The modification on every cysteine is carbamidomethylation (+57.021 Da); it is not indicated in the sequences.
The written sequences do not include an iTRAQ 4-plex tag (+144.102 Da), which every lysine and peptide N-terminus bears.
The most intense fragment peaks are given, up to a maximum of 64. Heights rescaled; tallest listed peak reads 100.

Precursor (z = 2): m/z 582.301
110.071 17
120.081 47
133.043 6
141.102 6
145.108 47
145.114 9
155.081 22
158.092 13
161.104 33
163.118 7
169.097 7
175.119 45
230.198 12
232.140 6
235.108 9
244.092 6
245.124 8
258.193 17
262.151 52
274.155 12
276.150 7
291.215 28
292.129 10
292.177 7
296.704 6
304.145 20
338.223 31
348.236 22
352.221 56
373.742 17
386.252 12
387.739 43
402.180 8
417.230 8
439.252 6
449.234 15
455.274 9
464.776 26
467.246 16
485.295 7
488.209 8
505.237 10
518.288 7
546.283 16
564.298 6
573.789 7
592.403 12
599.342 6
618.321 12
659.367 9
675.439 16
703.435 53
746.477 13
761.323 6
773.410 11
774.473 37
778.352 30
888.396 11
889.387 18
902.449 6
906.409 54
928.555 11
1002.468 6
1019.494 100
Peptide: LQCLNESR (0.99)
Modifications: only the fixed ones | Molecular formula: C44[13C]3H82N15[15N]O16S | Calculated monoisotopic mass: 1162.5886 Da | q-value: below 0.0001 | Source protein: PITH domain-containing protein 1 (Pithd1, Q8BWR2) | Location: 40-47 | Organism: Mus musculus | Residues whose order the peaks leave open: none
Marked peaks: 906.409 is y7, 262.151 is y2, 145.108 is cleaved tag, 175.119 is y1, 778.352 is y6, 889.387 is y7-NH3, 258.193 is b1, 546.283 is b3, 158.092 is y1-NH3, 618.321 is y5, 230.198 is a1, 386.252 is b2, 773.410 is b5, 888.396 is y7-H2O, 505.237 is y4, 659.367 is b4, 402.180 is QCL internal, 245.124 is y2-NH3, 488.209 is y4-NH3, 518.288 is a3, 573.789 is precursor-NH3++, 761.323 is y6-NH3, 902.449 is b6, 133.043 is immonium C(cam)

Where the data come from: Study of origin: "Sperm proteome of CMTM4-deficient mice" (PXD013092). Organism: Mus musculus. Conditions of this sample: material: sperm; itraq mix: Cmtm4 knockout and wild type. Proteins were proteolysed with trypsin. The experiment used Q Exactive as its mass spectrometer.